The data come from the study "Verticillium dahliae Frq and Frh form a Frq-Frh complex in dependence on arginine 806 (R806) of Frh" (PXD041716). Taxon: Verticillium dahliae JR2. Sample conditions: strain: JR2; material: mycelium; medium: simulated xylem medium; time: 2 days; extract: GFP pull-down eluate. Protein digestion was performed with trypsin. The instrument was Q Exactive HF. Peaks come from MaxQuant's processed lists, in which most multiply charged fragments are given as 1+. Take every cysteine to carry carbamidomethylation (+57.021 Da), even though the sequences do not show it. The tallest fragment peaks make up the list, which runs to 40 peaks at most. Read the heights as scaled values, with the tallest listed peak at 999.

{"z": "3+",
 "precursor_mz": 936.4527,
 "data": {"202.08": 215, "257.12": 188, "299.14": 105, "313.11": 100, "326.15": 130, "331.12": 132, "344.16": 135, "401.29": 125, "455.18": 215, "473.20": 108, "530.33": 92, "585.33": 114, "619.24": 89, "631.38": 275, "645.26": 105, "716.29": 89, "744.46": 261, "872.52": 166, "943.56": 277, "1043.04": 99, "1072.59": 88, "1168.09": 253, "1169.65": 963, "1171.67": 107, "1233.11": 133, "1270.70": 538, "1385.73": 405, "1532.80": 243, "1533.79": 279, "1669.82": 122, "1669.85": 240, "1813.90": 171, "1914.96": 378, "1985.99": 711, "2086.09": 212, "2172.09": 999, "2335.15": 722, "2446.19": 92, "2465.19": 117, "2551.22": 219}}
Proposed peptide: AANSEYSVATGSHFDTPEAQLTELIR
How sure: 0.99
PTMs: none | Calculated mass: 2806.3410 Da | Mass error: -1.7 ppm | Intensity explained: 87% | Bond coverage: 20 of 25 | Protein: Galactokinase (BJF96_g7700, A0AA44WGI7) | Taxon: Verticillium dahliae | Measured neutral mass: 2806.336 Da
Labelled peaks: 202.08 (internal-NS); 257.12 (b3); 313.11 (internal-NSE-H2O); 326.15 (b4-H2O); 331.12 (internal-NSE); 344.16 (b4); 401.29 (y3); 455.18 (b5-H2O); 473.20 (b5); 530.33 (y4); 585.33 (y10 2+); 619.24 (b6-NH3); 631.38 (y5); 744.46 (y6); 872.52 (y7); 943.56 (y8); 1043.04 (y19 2+); 1072.59 (y9); 1168.09 (y21 2+); 1169.65 (y10); 1270.70 (y11); 1385.73 (y12); 1532.80 (y13); 1669.85 (y14); 1813.90 (y16); 1914.96 (y17); 1985.99 (y18); 2172.09 (y20); 2335.15 (y21); 2446.19 (y22-H2O); 2551.22 (y23)